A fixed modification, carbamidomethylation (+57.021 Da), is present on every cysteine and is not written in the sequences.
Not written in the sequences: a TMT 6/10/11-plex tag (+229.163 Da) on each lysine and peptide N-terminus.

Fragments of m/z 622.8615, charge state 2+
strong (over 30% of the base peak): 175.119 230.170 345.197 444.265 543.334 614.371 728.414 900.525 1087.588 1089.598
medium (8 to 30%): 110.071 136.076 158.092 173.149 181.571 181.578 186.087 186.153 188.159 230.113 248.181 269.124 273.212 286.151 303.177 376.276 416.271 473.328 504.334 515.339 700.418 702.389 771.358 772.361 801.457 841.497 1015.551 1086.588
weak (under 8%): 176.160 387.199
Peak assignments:
175.119	y1
303.177	y2
702.389	y6
801.457	y7
900.525	y8
345.197	b1
444.265	b2
543.334	b3
614.371	b4
728.414	b5
841.497	b6
158.092	y1-NH3
286.151	y2-NH3
387.199	y3-NH3
416.271	a2
515.339	a3
700.418	a5
186.087	internal AN
230.113	internal TQ
230.170	tag ion
Candidate peptides:
- DVVANLTQR 99%
Modifications: only the fixed ones | Molecular formula: C50[13C]4H94N15[15N]O17 | Calculated mass: 1243.7087 Da | Error: -0.2 ppm | Bonds covered: 8 of 8 | Taxon: Mus musculus

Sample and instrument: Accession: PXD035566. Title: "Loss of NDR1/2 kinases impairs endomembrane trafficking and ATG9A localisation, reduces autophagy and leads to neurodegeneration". The sample was obtained from Mus musculus. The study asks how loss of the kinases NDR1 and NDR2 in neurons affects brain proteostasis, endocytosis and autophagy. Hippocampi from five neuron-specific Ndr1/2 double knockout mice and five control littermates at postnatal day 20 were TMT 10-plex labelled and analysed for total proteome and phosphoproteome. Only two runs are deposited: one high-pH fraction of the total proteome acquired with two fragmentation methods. The sample: strain: C57BL/6J background; material: hippocampus; time: postnatal day 20; extract: total proteome (phospho-enrichment flow-through), high-pH reversed-phase fraction; tmt mix: 5 control and 5 Ndr1/2 double knockout hippocampi; fraction: high-pH fraction 4. Digestion was done with trypsin. Instrument: Orbitrap Eclipse, HCD.